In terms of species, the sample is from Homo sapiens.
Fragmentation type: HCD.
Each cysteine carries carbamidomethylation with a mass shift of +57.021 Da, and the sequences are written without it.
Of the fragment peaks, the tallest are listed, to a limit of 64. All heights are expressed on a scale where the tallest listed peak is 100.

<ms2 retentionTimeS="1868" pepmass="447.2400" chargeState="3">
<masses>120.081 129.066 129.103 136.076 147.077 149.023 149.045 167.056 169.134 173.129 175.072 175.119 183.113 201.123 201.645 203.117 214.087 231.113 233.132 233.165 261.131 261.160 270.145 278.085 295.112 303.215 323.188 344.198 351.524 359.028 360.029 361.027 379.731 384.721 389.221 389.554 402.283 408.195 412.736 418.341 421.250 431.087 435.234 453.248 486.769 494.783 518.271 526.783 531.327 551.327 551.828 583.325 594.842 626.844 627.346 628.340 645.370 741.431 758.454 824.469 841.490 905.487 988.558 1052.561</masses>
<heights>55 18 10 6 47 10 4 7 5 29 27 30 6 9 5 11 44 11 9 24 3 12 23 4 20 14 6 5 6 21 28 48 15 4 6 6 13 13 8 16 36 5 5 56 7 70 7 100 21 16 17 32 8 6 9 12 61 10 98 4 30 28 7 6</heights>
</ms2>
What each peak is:
175.119	y1+
303.215	y2+
402.283	y3+
201.645	y3++
531.327	y4+
645.370	y5+
323.188	y5++
758.454	y6+
379.731	y6++
905.487	y7+
453.248	y7++
1052.561	y8+
526.783	y8++
351.524	y8+++
583.325	y9++
389.221	y9+++
626.844	y10++
175.072	b2+
628.340	y5-NH3+
741.431	y6-NH3+
841.490	y7-CH4SO+
421.250	y7-CH4SO++
988.558	y8-CH4SO+
494.783	y8-CH4SO++
518.271	y8-NH3++
551.327	y9-CH4SO++
594.842	y10-CH4SO++
270.145	b3-H2O+
147.077	a2+
173.129	internal-SL-CO
183.113	internal-SL-H2O
201.123	internal-SL
233.165	internal-LF-CO
261.160	internal-LF
295.112	internal-FM(ox)
408.195	internal-LFM(ox)
120.081	Imm-F
389.554	y9+++ isotope
551.828	y9-CH4SO++ isotope
Candidate sequences:
1) SSLFM(ox)LNEVKR [secure, 99%]
Modified residues: oxidation on M5; Elemental formula: C58H98N16O18S; Precursor error: +1.2 ppm; Source protein: Kininogen-1 (KNG1, P01042); Protein positions: 174-184; Taxon: Homo sapiens; Neutral mass: 1338.698 Da; Order not shown by the fragments: none